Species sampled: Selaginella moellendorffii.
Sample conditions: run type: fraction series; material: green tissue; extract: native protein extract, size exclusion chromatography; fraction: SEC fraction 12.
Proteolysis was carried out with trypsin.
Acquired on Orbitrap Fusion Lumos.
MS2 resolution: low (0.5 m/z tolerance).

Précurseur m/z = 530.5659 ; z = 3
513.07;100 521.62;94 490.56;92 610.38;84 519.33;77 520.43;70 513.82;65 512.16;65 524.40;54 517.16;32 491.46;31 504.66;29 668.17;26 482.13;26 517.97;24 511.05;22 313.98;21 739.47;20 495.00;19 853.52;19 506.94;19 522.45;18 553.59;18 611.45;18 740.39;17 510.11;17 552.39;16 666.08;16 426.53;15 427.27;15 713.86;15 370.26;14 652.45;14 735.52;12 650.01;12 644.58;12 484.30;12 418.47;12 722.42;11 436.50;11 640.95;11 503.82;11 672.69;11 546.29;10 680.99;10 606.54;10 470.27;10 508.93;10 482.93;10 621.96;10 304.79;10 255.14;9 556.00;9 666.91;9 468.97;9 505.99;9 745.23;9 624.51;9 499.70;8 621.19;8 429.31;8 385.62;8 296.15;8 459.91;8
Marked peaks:
610.38	y6
519.33	b10 2+
739.47	y7
853.52	y8
611.45	y6 iso1
552.39	b5
426.53	b8 2+
427.27	y8 2+
370.26	y7 2+
722.42	b14 2+ or y7-NH3
640.95	b13 2+
296.15	b6-H2O 2+
Potential peptides:
#1 HDTPTGQNEGGGEYK | confident, 99%
Chemical formula: C65H96N20O27
Calculated monoisotopic mass: 1588.6754 Da
Precursor mass error: +0.3 ppm
Explained intensity: 21%
Bonds covered: 6 of 14
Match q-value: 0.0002
Protein match: Uncharacterized protein (SELMODRAFT_442322, D8RSI1)